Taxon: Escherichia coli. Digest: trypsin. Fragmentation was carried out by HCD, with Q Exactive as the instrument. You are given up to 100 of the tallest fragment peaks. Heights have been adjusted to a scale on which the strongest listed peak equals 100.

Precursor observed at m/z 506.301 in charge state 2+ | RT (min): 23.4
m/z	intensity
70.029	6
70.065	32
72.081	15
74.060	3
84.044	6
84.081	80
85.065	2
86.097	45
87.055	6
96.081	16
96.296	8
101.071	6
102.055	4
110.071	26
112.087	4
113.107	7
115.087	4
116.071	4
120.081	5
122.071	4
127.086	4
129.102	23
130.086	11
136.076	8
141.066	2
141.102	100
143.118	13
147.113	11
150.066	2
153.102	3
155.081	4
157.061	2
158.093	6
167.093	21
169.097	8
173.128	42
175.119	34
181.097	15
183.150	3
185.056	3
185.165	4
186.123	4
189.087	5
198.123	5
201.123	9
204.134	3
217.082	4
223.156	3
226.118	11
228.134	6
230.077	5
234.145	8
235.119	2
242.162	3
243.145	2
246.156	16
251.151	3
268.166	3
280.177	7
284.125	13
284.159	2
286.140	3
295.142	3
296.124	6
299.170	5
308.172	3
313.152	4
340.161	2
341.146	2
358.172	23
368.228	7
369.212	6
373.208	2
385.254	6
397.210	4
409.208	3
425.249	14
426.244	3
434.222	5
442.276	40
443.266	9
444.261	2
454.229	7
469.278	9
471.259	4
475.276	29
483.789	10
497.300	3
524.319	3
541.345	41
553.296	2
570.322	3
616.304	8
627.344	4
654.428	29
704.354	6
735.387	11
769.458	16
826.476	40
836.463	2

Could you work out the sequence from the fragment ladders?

The precursor at m/z 506.301, charge 2+, has a neutral mass of 1010.587 Da.

From the C-terminus, the y series, with water plus one proton (19.018) as its origin:
y1 175.119: +156.101 = R
y3 385.254: +210.135 = a gap that could be L/I + P
y4 442.276: +57.022 = G
y5 541.345: +99.069 = V
y6 654.428: +113.083 = L/I
y7 769.458: +115.030 = D
y8 826.476: +57.018 = G
From the last y ion up to MH+: 185.12 = K with the terminal +57.02

Here is the b series, read from the N-terminus and starting from a proton (1.007):
b1 186.123: +185.116 = K with the terminal +57.02
b2 243.145: +57.022 = G
b3 358.172: +115.027 = D
b4 471.259: +113.087 = L/I
b5 570.322: +99.063 = V
b6 627.344: +57.022 = G
MH+ - H2O - last b ion: 366.24 = a gap that this step does not resolve

Partial sequence: [Carbamidomethyl]-KGDLVG[210.135]R. Mass does not tell L from I, so L stands for either.

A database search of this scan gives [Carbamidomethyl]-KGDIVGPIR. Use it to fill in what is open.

- PI: calculated 210.137, observed 210.135
Whole peptide: calculated 1010.587 Da, measured 1010.587.

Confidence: probable, 85%
Interpreted peaks: 70.065 -> imm(P); 72.081 -> imm(V); 84.081 -> imm(K-NH3); 86.097 -> imm(L/I); 112.087 -> imm(R-NH3); 158.093 -> y1-NH3; 175.119 -> y1; 186.123 -> b1; 226.118 -> b2-NH3; 243.145 -> b2; 268.166 -> internal GPI; 286.140 -> internal GDI; 340.161 -> b3-H2O; 341.146 -> b3-NH3; 358.172 -> b3; 368.228 -> y3-NH3; 385.254 -> y3; 425.249 -> y4-NH3; 442.276 -> y4; 454.229 -> b4-NH3; 471.259 -> b4; 524.319 -> y5-NH3; 541.345 -> y5; 553.296 -> b5-NH3; 570.322 -> b5; 627.344 -> b6; 654.428 -> y6; 769.458 -> y7; 826.476 -> y8